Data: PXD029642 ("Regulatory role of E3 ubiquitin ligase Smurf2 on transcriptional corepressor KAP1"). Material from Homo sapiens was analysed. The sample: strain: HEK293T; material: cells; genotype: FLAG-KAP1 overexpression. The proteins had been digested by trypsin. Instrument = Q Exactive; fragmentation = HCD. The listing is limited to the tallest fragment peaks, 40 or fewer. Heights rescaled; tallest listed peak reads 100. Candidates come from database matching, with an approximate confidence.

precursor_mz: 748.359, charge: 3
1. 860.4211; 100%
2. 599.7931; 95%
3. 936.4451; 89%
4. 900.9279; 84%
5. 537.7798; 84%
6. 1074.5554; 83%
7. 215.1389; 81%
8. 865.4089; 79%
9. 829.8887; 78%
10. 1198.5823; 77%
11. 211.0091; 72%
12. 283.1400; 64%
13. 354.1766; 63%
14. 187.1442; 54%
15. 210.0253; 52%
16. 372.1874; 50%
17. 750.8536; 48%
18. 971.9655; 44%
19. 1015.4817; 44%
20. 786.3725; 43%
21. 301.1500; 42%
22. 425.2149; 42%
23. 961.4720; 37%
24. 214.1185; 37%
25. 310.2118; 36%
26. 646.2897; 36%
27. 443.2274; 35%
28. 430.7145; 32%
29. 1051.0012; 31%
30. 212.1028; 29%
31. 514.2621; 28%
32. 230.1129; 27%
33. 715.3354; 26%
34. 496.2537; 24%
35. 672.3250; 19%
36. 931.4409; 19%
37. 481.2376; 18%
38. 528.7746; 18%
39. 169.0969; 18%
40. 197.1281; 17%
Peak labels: 1198.5823 (y13), 599.7931 (y13++), 715.3354 (y16++), 750.8536 (y17++), 786.3725 (y18++), 829.8887 (y19++), 865.4089 (y20++), 900.9279 (y21++), 936.4451 (y22++), 971.9655 (y23++), 1015.4817 (y24++), 1051.0012 (y25++), 214.1185 (b3), 301.1500 (b4), 372.1874 (b5), 443.2274 (b6), 514.2621 (b7), 672.3250 (b9), 283.1400 (b4-H2O), 354.1766 (b5-H2O), 425.2149 (b6-H2O), 496.2537 (b7-H2O), 212.1028 (GPG internal), 230.1129 (AAS internal)
Matches: {"AAASAAAASAASGSPGPGEGSAGGEKR": "fairly high, 90%"}
Modifications: none; Calculated mass: 2242.0574 Da; Bond coverage: 11 of 26; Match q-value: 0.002; Taxon: Homo sapiens; Neutral mass: 2242.055 Da; Order not shown by the fragments: S12-S14, P15-R27